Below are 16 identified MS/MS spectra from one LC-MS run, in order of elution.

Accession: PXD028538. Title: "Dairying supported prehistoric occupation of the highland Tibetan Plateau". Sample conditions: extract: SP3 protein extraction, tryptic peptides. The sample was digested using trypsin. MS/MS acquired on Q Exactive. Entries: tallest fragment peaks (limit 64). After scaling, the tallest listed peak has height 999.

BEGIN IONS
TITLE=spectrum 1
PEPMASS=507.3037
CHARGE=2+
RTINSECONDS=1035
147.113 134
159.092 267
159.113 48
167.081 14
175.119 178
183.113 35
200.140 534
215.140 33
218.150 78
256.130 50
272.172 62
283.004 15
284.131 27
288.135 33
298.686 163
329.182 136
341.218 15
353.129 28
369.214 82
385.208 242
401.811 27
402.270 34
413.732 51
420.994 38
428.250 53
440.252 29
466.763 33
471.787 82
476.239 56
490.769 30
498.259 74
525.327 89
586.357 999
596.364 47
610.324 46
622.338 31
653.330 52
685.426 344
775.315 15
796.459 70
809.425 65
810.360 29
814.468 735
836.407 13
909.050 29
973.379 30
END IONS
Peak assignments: y1 +K (147.113); y2 +A (218.150); y4 +AI (402.270); y6 +PS (586.357); y7 +V (685.426); y8 +E (814.468); y9++ +K (471.787); b2 +AK (200.140); b3 +E (329.182); b4 +V (428.250); b8 (796.459); b2-NH3 (183.113); internal-PSA (256.130); internal-PSAI (369.214); internal-PSAIA (440.252)
Candidate peptides: {"AKEVPSAIAK": 0.99}

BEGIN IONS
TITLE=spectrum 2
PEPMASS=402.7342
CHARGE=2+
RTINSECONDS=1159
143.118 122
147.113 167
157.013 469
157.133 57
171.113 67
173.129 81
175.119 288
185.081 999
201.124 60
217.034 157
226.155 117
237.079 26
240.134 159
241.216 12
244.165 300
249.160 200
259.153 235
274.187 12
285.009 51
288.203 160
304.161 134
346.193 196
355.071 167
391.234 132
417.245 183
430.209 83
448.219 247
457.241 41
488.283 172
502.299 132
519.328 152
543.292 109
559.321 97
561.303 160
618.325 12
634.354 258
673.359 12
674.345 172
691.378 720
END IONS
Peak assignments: y1 +K (147.113); y2 +P (244.165); y3 +F (391.234); y4 +K (519.328); y5 +D (634.354); y6 +G (691.378); y6++ (346.193); b2 +LG (171.113); b5 +DKF (561.303); y2-H2O (226.155); y4-NH3 (502.299); y6-NH3 (674.345); b5-H2O (543.292); a2 (143.118); internal-GDKF (448.219)
Candidate peptides: {"LGDKFPK": 0.99}

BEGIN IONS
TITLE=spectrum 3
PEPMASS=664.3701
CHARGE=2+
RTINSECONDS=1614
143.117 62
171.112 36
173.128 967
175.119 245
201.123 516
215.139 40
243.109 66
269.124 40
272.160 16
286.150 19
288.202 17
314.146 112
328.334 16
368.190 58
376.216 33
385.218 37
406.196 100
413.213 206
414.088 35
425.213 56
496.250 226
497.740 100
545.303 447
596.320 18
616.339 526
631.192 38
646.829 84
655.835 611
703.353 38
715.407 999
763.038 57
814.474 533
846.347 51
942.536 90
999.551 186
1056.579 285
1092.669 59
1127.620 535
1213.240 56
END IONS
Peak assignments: y1 +R (175.119); y5 (545.303); y6 +A (616.339); y7 +V (715.407); y8 +V (814.474); y10 +GA (942.536); y11 +G (999.551); y12 +G (1056.579); y13 +A (1127.620); b2 +TV (201.123); b3 +A (272.160); b5-H2O (368.190); b6-H2O (425.213); b7-H2O (496.250); a2 (173.128); internal-VA-CO (143.117); internal-VA (171.112); internal-AGGG (243.109)
Candidate peptides: {"TVAGGGAVVAPTATR": 0.99}

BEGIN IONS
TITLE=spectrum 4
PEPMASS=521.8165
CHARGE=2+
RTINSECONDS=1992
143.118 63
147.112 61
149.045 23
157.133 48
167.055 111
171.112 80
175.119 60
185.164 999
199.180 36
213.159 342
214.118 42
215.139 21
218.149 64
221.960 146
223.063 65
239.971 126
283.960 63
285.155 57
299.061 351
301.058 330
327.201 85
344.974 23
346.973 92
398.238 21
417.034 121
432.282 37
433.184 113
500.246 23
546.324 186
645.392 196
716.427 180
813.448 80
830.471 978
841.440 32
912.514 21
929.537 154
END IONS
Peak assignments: y1 +K (147.112); y2 +A (218.149); y4 +TL (432.282); y5 +N (546.324); y6 +V (645.392); y7 +A (716.427); y8 +N (830.471); y9 +V (929.537); b2 +IV (213.159); b3 +N (327.201); b4 +A (398.238); y8-NH3 (813.448); y9-NH3 (912.514); a2 (185.164); internal-AV-CO (143.118); internal-AV (171.112); internal-VN (214.118); internal-TL (215.139); internal-VNA (285.155)
Candidate peptides: {"IVNAVNTLAK": 0.99}

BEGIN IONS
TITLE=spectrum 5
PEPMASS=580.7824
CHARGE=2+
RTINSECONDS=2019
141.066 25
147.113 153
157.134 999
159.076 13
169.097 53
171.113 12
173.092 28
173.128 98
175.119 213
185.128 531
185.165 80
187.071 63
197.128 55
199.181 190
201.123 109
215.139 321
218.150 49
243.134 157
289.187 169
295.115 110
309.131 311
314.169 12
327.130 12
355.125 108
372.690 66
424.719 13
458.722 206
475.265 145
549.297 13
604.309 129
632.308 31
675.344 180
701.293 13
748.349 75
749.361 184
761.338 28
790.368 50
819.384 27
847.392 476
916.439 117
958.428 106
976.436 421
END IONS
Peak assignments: y1 +K (147.113); y2 +A (218.150); y3 +A (289.187); y4 +W (475.265); y5 +E (604.309); y6 +A (675.344); y7 +D (790.368); y8 +G (847.392); y9 +E (976.436); b2 +AL (185.128); b3 +E (314.169); y2-NH3 (201.123); y9-H2O (958.428); a2 (157.134); internal-EG-CO (159.076); internal-EG (187.071); internal-LE-CO (215.139); internal-LE (243.134)
Candidate peptides: {"ALEGDAEWAAK": 0.99}

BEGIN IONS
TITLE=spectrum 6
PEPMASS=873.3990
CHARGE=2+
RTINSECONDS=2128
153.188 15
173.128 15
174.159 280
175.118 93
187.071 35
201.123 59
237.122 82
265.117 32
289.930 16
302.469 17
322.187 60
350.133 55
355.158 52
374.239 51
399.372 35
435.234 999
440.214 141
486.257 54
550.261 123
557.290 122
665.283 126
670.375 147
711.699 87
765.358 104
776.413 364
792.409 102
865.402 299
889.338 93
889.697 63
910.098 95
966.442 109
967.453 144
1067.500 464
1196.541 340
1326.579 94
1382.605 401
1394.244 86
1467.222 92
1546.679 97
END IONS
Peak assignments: y1 +R (175.118); y3 +PY (435.234); y5 +DD (665.283); y7 +TV (865.402); y8 +T (966.442); y9 +T (1067.500); y12 +GEE (1382.605); b2 +VT (201.123); b11 (1196.541); a2 (173.128); internal-GE (187.071); internal-TY-CO (237.122); internal-TY (265.117); internal-YGE (350.133)
Candidate peptides: {"VTYGEETTTVDDPYR": 0.99}

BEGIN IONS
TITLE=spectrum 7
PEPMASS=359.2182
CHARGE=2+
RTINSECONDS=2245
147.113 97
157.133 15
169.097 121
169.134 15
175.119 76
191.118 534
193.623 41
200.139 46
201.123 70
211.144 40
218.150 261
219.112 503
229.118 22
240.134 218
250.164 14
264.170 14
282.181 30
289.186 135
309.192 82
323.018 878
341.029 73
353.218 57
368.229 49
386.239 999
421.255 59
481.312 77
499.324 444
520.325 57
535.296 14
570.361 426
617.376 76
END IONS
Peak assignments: y1 +K (147.113); y2 +A (218.150); y3 +A (289.186); y4 +P (386.239); y4++ (193.623); y5 +L (499.324); y5++ (250.164); y6 +A (570.361); b2 +FA (219.112); y2-H2O (200.139); y2-NH3 (201.123); y4-H2O (368.229); a2 (191.118); internal-PA (169.097); internal-LP (211.144); internal-PAA (240.134); internal-ALP (282.181); internal-ALPA (353.218)
Candidate peptides: {"FALPAAK": 0.99}

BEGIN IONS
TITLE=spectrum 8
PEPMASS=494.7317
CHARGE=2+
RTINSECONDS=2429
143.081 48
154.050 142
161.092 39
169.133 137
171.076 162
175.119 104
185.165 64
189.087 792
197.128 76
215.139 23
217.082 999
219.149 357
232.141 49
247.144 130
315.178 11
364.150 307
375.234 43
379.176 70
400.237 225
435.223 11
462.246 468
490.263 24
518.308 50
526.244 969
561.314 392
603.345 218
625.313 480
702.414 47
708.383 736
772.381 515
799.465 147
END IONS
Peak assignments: y1 +R (175.119); y2 +G (232.141); y3 +M[+15.9949] (379.176); y4 +F (526.244); y5 +V (625.313); y6 +F (772.381); b2 +SE (217.082); b3 +F (364.150); y3-CH4SO (315.178); y4-CH4SO (462.246); y5-CH4SO (561.314); y6-CH4SO (708.383); a2 (189.087); internal-FV-CO (219.149); internal-FV (247.144)
Candidate peptides: {"SEFVFM[+15.9949]GR": 0.99}

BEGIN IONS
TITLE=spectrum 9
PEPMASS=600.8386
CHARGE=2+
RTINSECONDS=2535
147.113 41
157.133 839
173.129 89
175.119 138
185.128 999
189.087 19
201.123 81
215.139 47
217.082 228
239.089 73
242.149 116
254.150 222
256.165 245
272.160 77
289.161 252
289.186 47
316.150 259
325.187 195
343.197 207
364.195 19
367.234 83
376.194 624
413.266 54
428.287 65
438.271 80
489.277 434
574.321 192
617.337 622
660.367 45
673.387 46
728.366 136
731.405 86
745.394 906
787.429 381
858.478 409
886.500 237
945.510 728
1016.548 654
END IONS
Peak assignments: y1 +R (175.119); y3 +GG (289.161); y4 +S (376.194); y5 +I (489.277); y6 +Q (617.337); y7 +Q (745.394); y8 +L (858.478); y9 +S (945.510); y10 +A (1016.548); b2 +AL (185.128); b3 +A (256.165); b4 +S (343.197); y7-NH3 (728.366); y7-H2O++ (364.195); b4-H2O (325.187); b5-H2O (438.271); a2 (157.133); internal-SL-CO (173.129); internal-SL (201.123); internal-LQ (242.149); internal-LAS-H2O (254.150); internal-LAS (272.160)
Candidate peptides: {"ALASLQQISGGR": 0.99}

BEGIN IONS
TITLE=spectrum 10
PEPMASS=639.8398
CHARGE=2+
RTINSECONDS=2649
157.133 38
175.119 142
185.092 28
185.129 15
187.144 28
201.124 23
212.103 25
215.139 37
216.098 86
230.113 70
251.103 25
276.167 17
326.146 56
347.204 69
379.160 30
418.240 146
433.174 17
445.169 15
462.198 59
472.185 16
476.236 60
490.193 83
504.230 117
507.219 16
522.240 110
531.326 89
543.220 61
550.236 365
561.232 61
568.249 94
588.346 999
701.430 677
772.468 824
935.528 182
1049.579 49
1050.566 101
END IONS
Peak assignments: y1 +R (175.119); y2 +T (276.167); y3 +A (347.204); y4 +A (418.240); y5 +L (531.326); y6 +G (588.346); y7 +I (701.430); y8 +A (772.468); y9 +Y (935.528); y10 +N (1049.579); b3 +GAT (230.113); b5 +NY (507.219); b3-H2O (212.103); b4-H2O (326.146); b5-NH3 (490.193); b6-NH3 (561.232); internal-AI-CO (157.133); internal-AI (185.129); internal-TN (216.098); internal-TNY (379.160)
Candidate peptides: {"GATNYAIGLAATR": 0.90}

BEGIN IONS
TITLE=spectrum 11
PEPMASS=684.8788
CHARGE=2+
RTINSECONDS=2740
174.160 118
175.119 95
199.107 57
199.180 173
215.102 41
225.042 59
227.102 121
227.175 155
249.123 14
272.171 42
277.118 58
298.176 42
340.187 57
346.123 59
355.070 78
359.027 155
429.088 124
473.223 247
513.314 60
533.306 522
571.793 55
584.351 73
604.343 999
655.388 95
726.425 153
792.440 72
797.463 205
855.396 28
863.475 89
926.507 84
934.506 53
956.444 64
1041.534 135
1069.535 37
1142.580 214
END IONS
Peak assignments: y1 +R (175.119); y2 +P (272.171); y5 +GLA (513.314); y6 +A (584.351); y7 +A (655.388); y8 +A (726.425); y9 +A (797.463); y10 +E (926.507); y11 +D (1041.534); y12 +T (1142.580); y12++ (571.793); b2 +IL (227.175); a2 (199.180); internal-TDE (346.123)
Candidate peptides: {"ILTDEAAAAGLAPR": 0.99}

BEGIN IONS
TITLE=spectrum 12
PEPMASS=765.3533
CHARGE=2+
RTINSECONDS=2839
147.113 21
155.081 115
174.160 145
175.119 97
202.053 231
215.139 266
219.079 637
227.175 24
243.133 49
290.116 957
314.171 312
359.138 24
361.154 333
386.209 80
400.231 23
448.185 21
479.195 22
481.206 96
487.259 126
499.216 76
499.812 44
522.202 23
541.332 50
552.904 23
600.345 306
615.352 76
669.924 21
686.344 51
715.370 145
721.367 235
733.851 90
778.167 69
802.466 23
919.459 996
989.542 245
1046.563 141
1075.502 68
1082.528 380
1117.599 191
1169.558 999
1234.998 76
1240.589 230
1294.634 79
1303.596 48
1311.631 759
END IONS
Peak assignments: y1 +R (175.119); y4 +GPA (400.231); y5 +S (487.259); y6 +I (600.345); y7 +D (715.370); y9 +GF (919.459); y10 +Y (1082.528); y11 +S (1169.558); y12 +A (1240.589); y13 +A (1311.631); b2 +AM[+15.9949] (219.079); b3 +A (290.116); b4 +A (361.154); b5 +S (448.185); b2-CH4SO (155.081)
Candidate peptides: {"AM[+15.9949]AASYGFDISGPAR": 0.99}

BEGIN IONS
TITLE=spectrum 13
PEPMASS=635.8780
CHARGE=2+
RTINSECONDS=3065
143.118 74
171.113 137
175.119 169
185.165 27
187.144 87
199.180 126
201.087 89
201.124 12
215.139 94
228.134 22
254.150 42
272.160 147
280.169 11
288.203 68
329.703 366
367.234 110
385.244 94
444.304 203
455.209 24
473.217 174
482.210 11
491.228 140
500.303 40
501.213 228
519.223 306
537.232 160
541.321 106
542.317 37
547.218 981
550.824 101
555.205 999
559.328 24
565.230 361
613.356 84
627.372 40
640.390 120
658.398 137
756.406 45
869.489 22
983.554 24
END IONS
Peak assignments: y1 +R (175.119); y2 +L (288.203); y3 +R (444.304); y4 +D (559.328); y5 +V (658.398); y5++ (329.703); y8++ +LLD (500.303); y9++ +T (550.824); b2 +AV (171.113); b3 +T (272.160); b4 +L (385.244); b6 +LD (613.356); b9 +VDR (983.554); y4-H2O (541.321); y5-H2O (640.390); y6-NH3 (756.406); y7-NH3 (869.489); y9-NH3++ (542.317); b3-H2O (254.150); b4-H2O (367.234); a2 (143.118)
Candidate peptides: {"AVTLLDVDRLR": 0.99}

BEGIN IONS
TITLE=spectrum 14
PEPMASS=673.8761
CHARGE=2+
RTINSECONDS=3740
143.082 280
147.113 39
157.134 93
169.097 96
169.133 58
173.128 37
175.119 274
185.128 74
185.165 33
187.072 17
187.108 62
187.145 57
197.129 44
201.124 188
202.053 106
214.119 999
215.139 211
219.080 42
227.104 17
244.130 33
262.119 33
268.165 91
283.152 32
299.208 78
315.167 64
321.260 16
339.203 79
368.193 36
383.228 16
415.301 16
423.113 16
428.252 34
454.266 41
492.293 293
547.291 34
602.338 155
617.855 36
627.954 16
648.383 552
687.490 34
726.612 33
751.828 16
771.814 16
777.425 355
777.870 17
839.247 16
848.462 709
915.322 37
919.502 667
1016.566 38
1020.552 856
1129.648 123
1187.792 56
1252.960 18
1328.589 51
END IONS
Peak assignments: y1 +R (175.119); y4 +GLF (492.293); y6 +GV (648.383); y7 +E (777.425); y8 +A (848.462); y9 +A (919.502); y10 +T (1020.552); b2 +AA (143.082); b3 +A (214.119); b5 +LT (428.252); internal-AL-CO (157.134); internal-AL (185.128); internal-EG (187.072); internal-LT-CO (187.145); internal-LT-H2O (197.129); internal-LT (215.139); internal-TAA (244.130)
Candidate peptides: {"AAALTAAEGVGLFR": 0.99}

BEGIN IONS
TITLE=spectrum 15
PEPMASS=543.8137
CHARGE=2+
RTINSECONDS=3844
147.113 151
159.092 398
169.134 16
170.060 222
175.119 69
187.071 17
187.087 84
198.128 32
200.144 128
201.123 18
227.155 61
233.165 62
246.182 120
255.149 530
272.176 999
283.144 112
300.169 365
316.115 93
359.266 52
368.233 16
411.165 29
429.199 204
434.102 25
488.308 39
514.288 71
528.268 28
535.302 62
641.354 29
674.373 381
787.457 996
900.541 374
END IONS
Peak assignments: y1 +K (147.113); y2 +V (246.182); y3 +I (359.266); y4 +E (488.308); y6 +GE (674.373); y7 +L (787.457); y8 +L (900.541); b2 +WL (300.169); a2 (272.176); precursor-NH3++ (535.302); internal-GE (187.071); internal-GEE (316.115); internal-LGEE (429.199); imm(W) (159.092)
Candidate peptides: {"WLLGEEIVK": 0.99}

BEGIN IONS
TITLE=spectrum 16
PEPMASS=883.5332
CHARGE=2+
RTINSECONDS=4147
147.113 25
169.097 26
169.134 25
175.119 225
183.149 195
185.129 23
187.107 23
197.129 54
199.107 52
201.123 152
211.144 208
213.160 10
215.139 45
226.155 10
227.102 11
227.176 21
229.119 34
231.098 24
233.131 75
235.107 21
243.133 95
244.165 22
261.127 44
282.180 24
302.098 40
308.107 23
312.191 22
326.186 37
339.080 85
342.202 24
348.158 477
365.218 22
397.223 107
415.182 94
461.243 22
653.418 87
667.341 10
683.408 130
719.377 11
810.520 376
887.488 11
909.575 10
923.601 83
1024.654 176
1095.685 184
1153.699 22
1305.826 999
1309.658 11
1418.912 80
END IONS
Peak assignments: y1 +R (175.119); y8 (810.520); y9 +L (923.601); y10 +T (1024.654); y11 +A (1095.685); y13 +PI (1305.826); y13++ (653.418); y14 +L (1418.912); b2 +SL (201.123); b3 +M[+15.9949] (348.158); b4 +L (461.243); internal-PA (169.097); internal-LP-CO (183.149); internal-IA (185.129); internal-TL-H2O (197.129); internal-LP (211.144); internal-TL (215.139); internal-LL (227.176); internal-LM[+15.9949]-CO (233.131); internal-LM[+15.9949] (261.127); internal-PIA (282.180); internal-TLP (312.191)
Candidate peptides: {"SLM[+15.9949]LPIATLPAAGLLLR": 0.99}